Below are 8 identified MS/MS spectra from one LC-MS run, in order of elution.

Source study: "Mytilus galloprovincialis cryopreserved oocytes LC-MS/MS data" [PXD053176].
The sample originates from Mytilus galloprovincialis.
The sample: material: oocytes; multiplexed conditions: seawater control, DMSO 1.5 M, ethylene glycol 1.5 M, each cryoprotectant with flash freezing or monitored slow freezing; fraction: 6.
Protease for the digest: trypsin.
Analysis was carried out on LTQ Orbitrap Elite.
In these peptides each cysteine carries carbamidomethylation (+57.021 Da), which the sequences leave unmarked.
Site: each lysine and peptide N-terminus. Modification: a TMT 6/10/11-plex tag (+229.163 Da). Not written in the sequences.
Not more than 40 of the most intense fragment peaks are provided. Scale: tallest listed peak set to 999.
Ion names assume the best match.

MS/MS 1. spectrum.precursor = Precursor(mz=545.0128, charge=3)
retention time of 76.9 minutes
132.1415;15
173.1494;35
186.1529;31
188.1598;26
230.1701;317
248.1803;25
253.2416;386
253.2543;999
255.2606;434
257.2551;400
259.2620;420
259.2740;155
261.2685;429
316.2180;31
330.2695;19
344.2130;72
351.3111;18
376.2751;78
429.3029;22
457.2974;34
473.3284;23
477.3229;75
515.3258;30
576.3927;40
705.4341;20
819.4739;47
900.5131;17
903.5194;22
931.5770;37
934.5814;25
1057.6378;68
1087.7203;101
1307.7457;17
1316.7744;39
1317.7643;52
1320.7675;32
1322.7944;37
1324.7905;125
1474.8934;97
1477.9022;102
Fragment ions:
| m/z | ion |
|---|---|
| 230.1701 | tag ion |
| 316.2180 | a1 |
| 344.2130 | b1 |
| 376.2751 | y1 |
| 429.3029 | a2 |
| 457.2974 | b2 |
| 477.3229 | y2 |
| 576.3927 | y3 |
| 705.4341 | y4 |
| 819.4739 | y5 |
| 1057.6378 | b5 |
Sequence: NLKNEVTK [fairly high, 90%]
Monoisotopic mass: 1632.0179 Da
Share of listed intensity explained: 16%
Order not fixed by the main ion series: none

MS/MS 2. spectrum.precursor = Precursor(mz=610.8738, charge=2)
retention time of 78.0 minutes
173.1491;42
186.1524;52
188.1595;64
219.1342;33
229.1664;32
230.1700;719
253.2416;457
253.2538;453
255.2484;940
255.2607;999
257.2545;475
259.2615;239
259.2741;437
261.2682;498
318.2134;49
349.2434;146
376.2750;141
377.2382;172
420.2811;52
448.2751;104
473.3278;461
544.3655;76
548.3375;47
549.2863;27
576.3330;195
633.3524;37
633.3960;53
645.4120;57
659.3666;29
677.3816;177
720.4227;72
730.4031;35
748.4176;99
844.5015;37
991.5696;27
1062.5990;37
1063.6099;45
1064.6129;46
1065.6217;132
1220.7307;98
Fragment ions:
| m/z | ion |
|---|---|
| 230.1700 | tag ion |
| 349.2434 | a1 |
| 376.2750 | y1 |
| 377.2382 | b1 |
| 420.2811 | a2 |
| 448.2751 | b2 |
| 473.3278 | y2 |
| 544.3655 | y3 |
| 548.3375 | a3 |
| 576.3330 | b3 |
| 645.4120 | y4 |
| 659.3666 | b4-H2O |
| 677.3816 | b4 |
| 720.4227 | a5 |
| 730.4031 | b5-H2O |
| 748.4176 | b5 |
| 844.5015 | y6 |
| 1220.7307 | p |
Sequence: FAQTAPK [high, 99%]
Monoisotopic mass: 1219.7331 Da
Share of listed intensity explained: 34%
Order not fixed by the main ion series: none

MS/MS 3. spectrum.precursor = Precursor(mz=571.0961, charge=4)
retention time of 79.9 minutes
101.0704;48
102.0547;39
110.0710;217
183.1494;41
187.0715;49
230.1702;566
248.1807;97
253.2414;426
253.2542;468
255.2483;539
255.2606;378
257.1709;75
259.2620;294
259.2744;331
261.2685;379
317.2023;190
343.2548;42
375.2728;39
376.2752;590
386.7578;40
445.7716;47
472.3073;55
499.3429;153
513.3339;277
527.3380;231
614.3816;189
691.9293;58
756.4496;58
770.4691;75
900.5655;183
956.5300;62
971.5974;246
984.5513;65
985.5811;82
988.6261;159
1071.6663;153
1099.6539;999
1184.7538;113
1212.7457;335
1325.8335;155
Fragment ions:
| m/z | ion |
|---|---|
| 101.0704 | Imm-Q |
| 102.0547 | Imm-E |
| 110.0710 | Imm-H |
| 187.0715 | int. GE |
| 230.1702 | tag ion |
| 257.1709 | y2^2 |
| 376.2752 | y1 |
| 386.7578 | b3^2 |
| 513.3339 | y2 |
| 614.3816 | y3 |
| 691.9293 | b9^2 |
| 756.4496 | b10^2 |
| 770.4691 | y5 |
| 900.5655 | b4 |
| 956.5300 | y7 |
| 971.5974 | b5 |
| 1071.6663 | a6 |
| 1099.6539 | b6 |
| 1184.7538 | a7 |
| 1212.7457 | b7 |
| 1325.8335 | b8 |
Sequence: KGQQAQILGEGVTHK [high, 99%]
Monoisotopic mass: 2280.3522 Da
Share of listed intensity explained: 53%
Order not fixed by the main ion series: K1-Q3, G11-V12

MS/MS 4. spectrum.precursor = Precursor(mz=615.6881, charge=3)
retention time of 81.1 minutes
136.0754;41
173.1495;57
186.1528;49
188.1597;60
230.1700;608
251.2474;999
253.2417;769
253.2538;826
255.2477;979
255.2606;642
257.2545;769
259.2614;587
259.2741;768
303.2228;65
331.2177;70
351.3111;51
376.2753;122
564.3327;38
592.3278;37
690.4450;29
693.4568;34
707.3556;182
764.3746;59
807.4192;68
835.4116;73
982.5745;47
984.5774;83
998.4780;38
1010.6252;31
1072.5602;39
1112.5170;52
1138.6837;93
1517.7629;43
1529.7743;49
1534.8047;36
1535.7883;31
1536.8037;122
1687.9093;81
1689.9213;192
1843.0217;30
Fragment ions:
| m/z | ion |
|---|---|
| 136.0754 | Imm-Y |
| 230.1700 | tag ion |
| 303.2228 | a1 |
| 331.2177 | b1 |
| 376.2753 | y1 |
| 564.3327 | a3 |
| 592.3278 | b3 |
| 707.3556 | b4 |
| 764.3746 | b5 |
| 807.4192 | a6 |
| 835.4116 | b6 |
| 998.4780 | b7 |
| 1010.6252 | y4 |
| 1112.5170 | b8 |
| 1138.6837 | y6 |
Sequence: TNFDGAYNKK [fairly high, 90%]
Monoisotopic mass: 1844.0401 Da
Share of listed intensity explained: 18%
Order not fixed by the main ion series: N2-F3

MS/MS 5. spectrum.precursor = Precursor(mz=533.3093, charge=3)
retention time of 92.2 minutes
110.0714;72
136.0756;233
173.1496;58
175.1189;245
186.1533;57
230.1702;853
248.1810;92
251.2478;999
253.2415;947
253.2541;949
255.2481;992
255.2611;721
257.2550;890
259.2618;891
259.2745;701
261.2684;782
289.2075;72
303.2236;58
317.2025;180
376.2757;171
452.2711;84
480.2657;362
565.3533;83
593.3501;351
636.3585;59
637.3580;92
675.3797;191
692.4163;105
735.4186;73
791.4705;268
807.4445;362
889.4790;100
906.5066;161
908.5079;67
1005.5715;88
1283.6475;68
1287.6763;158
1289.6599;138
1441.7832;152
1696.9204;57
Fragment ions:
| m/z | ion |
|---|---|
| 136.0756 | Imm-Y |
| 175.1189 | y1 |
| 230.1702 | tag ion |
| 289.2075 | a1 |
| 317.2025 | b1 |
| 452.2711 | a2 |
| 480.2657 | b2 |
| 565.3533 | a3 |
| 593.3501 | b3 |
| 675.3797 | y3-NH3 |
| 692.4163 | b4 |
| 791.4705 | y4 |
| 807.4445 | b5 |
| 889.4790 | y5-NH3 |
| 906.5066 | b6 |
| 1005.5715 | y6 |
Sequence: SYLVDVCKR [high, 99%]
Monoisotopic mass: 1596.9063 Da
Share of listed intensity explained: 29%
Order not fixed by the main ion series: C7-K8

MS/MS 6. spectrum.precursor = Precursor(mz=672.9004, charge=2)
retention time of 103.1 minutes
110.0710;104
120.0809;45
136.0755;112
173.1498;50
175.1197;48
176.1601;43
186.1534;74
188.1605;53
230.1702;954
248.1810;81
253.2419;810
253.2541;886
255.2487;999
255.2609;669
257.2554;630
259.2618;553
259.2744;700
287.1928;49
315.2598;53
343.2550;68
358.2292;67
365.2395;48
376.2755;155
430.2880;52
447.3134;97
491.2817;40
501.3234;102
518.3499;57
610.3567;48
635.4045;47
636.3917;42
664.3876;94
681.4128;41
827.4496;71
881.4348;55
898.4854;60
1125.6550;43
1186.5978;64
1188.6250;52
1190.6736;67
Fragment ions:
| m/z | ion |
|---|---|
| 136.0755 | Imm-Y |
| 230.1702 | tag ion |
| 315.2598 | a1 |
| 343.2550 | b1 |
| 376.2755 | y1 |
| 430.2880 | b2 |
| 447.3134 | y2 |
| 501.3234 | b3 |
| 518.3499 | y3 |
| 636.3917 | a4 |
| 664.3876 | b4 |
| 681.4128 | y4 |
| 827.4496 | b5 |
| 898.4854 | b6 |
Sequence: LSAYYAAK [fairly high, 90%]
Monoisotopic mass: 1343.7855 Da
Share of listed intensity explained: 24%
Order not fixed by the main ion series: none

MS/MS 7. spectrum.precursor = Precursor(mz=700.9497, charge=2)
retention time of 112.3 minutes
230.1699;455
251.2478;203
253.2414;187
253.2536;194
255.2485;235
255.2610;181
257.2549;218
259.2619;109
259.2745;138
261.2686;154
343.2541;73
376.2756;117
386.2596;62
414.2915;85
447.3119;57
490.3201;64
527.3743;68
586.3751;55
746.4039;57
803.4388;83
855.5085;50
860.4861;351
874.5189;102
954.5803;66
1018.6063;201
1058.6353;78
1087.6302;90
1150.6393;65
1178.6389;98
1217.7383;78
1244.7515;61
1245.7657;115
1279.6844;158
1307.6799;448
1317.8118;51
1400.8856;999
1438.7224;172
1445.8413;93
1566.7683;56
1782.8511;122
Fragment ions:
| m/z | ion |
|---|---|
| 230.1699 | tag ion |
| 343.2541 | b1 |
| 376.2756 | y1 |
| 414.2915 | b2 |
| 447.3119 | y2 |
| 527.3743 | b3 |
| 855.5085 | b6 |
| 874.5189 | y6 |
| 954.5803 | b7 |
| 1058.6353 | y8 |
| 1400.8856 | p |
Sequence: LAIAEQVAK [fairly high, 90%]
Monoisotopic mass: 1399.8804 Da
Share of listed intensity explained: 34%
Order not fixed by the main ion series: A4-Q6

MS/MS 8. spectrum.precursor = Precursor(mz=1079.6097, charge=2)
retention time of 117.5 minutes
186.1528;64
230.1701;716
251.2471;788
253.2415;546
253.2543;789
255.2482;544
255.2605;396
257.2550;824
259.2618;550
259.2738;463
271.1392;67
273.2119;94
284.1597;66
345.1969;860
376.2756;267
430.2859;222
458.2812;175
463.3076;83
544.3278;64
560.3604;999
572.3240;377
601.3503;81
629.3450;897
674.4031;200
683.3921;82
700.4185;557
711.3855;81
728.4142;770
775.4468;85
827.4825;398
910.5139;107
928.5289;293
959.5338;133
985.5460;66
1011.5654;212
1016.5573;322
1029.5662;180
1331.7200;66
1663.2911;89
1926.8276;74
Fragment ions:
| m/z | ion |
|---|---|
| 230.1701 | tag ion |
| 271.1392 | int. NGV |
| 345.1969 | b1 |
| 376.2756 | y1 |
| 430.2859 | a2 |
| 458.2812 | b2 |
| 463.3076 | y2 |
| 544.3278 | a3 |
| 560.3604 | y3 |
| 572.3240 | b3 |
| 601.3503 | a4 |
| 629.3450 | b4 |
| 674.4031 | y4 |
| 700.4185 | a5 |
| 711.3855 | b5-NH3 |
| 728.4142 | b5 |
| 775.4468 | y5 |
| 827.4825 | b6 |
| 910.5139 | b7-H2O |
| 928.5289 | b7 |
| 959.5338 | y7 |
| 1011.5654 | b8-H2O |
| 1016.5573 | y8 |
Sequence: DINGVVTTIGPSTNPSK [high, 99%]
Monoisotopic mass: 2157.2047 Da
Share of listed intensity explained: 58%
Order not fixed by the main ion series: T8-I9, P11-S12